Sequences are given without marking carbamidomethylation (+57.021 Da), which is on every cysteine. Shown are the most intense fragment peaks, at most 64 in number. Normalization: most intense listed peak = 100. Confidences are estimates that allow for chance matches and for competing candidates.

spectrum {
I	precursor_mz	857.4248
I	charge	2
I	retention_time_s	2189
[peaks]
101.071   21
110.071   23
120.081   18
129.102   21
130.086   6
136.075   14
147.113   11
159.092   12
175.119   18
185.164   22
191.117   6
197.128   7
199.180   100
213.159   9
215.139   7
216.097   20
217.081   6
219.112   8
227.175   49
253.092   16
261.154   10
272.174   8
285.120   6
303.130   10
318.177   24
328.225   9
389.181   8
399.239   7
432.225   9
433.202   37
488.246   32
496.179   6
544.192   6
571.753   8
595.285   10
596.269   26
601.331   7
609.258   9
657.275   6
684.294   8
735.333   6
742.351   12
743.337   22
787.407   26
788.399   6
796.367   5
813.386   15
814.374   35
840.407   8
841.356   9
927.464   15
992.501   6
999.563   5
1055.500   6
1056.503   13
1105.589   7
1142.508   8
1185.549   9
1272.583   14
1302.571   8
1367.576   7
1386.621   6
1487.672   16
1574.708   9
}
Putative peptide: LITNSEEIAFYNGNK via the M+1 peak
Certainty: probable, 90%
Could also be: none
Mods: none; Elemental formula: C76H117N19O26; Bonds covered: 10 of 14; Precursor neutral mass: 1712.835 Da (M+1 peak); Order not shown by the fragments: N4-E6, E7-I8
Peak labels: a2 = 199.180, b2 = 227.175, y3 = 318.177, y1-H2O = 129.102, imm. F = 120.081, y7 = 813.386, imm. Y = 136.075, y9 M+1 = 1056.503, y6 = 742.351, y1 = 147.113, y2 = 261.154, y5 = 595.285, TNS internal = 303.130, y4 = 432.225, b3 = 328.225, TNS-H2O internal = 285.120, y9 = 1055.500, y1-NH3 = 130.086, y13-NH3(2+) = 735.333, y7-NH3 = 796.367

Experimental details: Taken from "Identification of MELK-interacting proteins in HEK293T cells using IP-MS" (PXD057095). Biological source: Homo sapiens. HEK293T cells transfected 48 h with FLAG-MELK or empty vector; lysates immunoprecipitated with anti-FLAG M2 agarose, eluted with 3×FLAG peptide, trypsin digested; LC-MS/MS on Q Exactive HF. Sample details: strain: HEK293T; material: cell lysate; extract: anti-FLAG immunoprecipitate, 3×FLAG peptide eluate; time: 48 h after transfection. Peptides were generated by digestion with trypsin. The peptide ions were fragmented by HCD; the mass spectrometer was Q Exactive HF.